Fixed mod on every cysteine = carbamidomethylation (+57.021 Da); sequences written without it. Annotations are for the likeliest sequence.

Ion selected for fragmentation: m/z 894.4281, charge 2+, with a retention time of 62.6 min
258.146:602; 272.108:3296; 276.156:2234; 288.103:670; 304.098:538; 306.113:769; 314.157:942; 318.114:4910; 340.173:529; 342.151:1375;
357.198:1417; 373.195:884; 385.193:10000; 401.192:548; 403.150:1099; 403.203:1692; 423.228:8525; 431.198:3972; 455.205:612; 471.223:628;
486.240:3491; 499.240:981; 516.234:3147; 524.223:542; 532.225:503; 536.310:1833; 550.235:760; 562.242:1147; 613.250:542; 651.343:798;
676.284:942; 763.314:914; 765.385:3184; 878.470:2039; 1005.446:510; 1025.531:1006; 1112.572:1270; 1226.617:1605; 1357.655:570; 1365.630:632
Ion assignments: y2-H2O at 258.146, y2 at 276.156, b3 at 318.114, a4 at 403.203, y3 at 423.228, b4 at 431.198, y4 at 536.310, b5 at 562.242, y5 at 651.343, b6 at 676.284, b7 at 763.314, y6 at 765.385, y7 at 878.470, y8 at 1025.531, y9 at 1112.572, y10 at 1226.617, y11 at 1357.655, b12 at 1365.630
Candidate peptides: {"[+27.9949]-AMSIMNSFINDIFEK": "90%"}
PTMs: formylation on the N-terminus | Calculated mass: 1786.8270 Da | Backbone bonds with an ion: 11 of 14 | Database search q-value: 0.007 | Residues whose order the peaks leave open: A1-S3, E14-K15

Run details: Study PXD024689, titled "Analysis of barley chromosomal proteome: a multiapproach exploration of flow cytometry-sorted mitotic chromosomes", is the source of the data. The sample under study is from Hordeum vulgare. Formaldehyde-fixed flow-sorted chromosomes were decrosslinked by heat, DNA digested by nuclease, proteins digested with trypsin in-gel or in-solution, peptides fractionated by SCX or reversed-phase microgradient, then nanoLC-MS/MS on a maXis UHR-Q-TOF, top-5 data-dependent CID. Experimental condition: strain: Morex. Peptides were generated by digestion with trypsin. Instrument: maXis.